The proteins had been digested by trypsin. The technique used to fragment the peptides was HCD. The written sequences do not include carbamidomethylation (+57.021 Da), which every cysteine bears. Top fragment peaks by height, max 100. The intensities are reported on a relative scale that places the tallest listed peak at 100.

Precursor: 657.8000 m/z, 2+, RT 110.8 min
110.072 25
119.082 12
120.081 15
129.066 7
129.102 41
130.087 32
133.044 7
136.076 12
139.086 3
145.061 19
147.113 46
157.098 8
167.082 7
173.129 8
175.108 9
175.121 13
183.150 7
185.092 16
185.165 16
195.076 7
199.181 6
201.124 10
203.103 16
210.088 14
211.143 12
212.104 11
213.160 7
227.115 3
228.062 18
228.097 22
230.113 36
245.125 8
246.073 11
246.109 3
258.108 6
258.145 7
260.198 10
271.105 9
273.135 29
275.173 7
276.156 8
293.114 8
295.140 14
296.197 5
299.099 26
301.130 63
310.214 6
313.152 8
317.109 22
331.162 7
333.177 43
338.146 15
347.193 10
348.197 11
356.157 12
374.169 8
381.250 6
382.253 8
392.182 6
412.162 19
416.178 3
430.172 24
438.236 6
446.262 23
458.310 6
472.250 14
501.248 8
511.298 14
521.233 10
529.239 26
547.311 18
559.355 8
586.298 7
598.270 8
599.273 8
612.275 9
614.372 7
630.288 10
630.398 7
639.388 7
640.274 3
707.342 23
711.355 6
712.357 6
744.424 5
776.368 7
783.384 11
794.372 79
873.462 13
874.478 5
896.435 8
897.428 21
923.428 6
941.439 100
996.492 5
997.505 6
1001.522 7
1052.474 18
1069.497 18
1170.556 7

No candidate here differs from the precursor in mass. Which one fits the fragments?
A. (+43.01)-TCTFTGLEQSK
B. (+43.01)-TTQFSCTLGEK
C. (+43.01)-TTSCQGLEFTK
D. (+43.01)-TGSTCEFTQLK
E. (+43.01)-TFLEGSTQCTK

Answer: B ((+43.01)-TTQFSCTLGEK). b and y ions matched: 3 for A, 14 for B, 5 for C, 4 for D and 3 for E.

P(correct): 90%
Annotation: 941.44 is y8, 794.37 is y7, 147.11 is y1, 333.18 is y3, 129.10 is y1-H2O, 130.09 is y1-NH3, 446.26 is y4, 707.34 is y6, 228.10 is b2-H2O, 145.06 is b1, 547.31 is y5, 1069.50 is y9, 1052.47 is y9-NH3, 120.08 is imm. F, 356.16 is b3-H2O, 521.23 is b4, 374.17 is b3, 276.16 is y2, 1170.56 is y10, 133.04 is imm. C(cam), 258.15 is y2-H2O, 776.37 is y7-H2O, 923.43 is y8-H2O, 246.11 is b2